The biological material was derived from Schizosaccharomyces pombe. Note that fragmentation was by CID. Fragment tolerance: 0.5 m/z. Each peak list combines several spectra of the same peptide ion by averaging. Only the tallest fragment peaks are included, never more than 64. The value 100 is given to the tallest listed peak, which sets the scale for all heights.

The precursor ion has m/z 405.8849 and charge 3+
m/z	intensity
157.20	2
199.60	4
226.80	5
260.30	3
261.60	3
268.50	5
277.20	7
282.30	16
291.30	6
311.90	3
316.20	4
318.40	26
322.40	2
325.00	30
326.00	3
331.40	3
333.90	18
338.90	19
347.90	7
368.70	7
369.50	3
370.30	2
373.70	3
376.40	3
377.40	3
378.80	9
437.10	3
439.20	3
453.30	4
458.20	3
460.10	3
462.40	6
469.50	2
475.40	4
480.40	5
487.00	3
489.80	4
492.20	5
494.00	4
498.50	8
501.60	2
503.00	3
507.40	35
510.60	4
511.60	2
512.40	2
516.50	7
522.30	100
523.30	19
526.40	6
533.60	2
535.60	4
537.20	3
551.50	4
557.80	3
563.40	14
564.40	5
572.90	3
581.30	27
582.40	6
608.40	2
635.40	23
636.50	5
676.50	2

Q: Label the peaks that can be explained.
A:
* 260.30 = y2
* 282.30 = b6-H2O^2
* 318.40 = y5^2
* 338.90 = b7-H2O^2 or y9-H2O^3
* 480.40 = b5
* 507.40 = y9-H2O^2
* 522.30 = y4
* 523.30 = y4 13C
* 563.40 = b6-H2O
* 564.40 = b6-H2O 13C
* 581.30 = b6
* 582.40 = b6 13C
* 635.40 = y5
* 636.50 = y5 13C

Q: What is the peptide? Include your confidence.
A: AIHSATLDM(+15.99)LK
Assignment confidence: very strong

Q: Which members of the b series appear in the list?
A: b5 and b6.